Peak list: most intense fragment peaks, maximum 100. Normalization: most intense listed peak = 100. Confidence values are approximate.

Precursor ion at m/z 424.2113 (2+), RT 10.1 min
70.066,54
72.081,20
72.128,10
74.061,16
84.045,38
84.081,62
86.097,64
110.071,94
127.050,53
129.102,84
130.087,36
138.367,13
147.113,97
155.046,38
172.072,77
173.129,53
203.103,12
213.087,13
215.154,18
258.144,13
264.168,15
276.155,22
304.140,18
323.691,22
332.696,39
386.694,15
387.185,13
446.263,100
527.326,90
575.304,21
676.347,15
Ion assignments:
mz,ion
147.113,y1
276.155,y2
446.263,y4
575.304,y5
676.347,y6
172.072,b2
129.102,y1-18
130.087,y1-17
258.144,y2-18
386.694,y7-18(2+)
387.185,y7-17(2+)
155.046,b2-17
74.061,imm(T)
84.045,imm(E-18)
84.081,imm(K-17)
86.097,imm(L/I)
Possible identities:
* GNTEGLQ(+0.98)K (99%)
PTMs: deamidation on Q7 | Elemental formula: C34H58N10O15 | Monoisotopic mass: 846.4083 Da | Bond coverage: 5 of 7 | Protein: Apolipoprotein A-IV (APOA4, P06727) | Location: 280-287 | Neutral mass: 846.408 Da | Residues the ladder does not order: G1-N2, G5-L6

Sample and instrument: Origin (species): Homo sapiens. Recorded for this sample: material: depleted plasma; time: baseline; treatment: none (pre-treatment); clinical group: axial spondyloarthritis, responder. Digest: trypsin. Instrument | Q Exactive HF.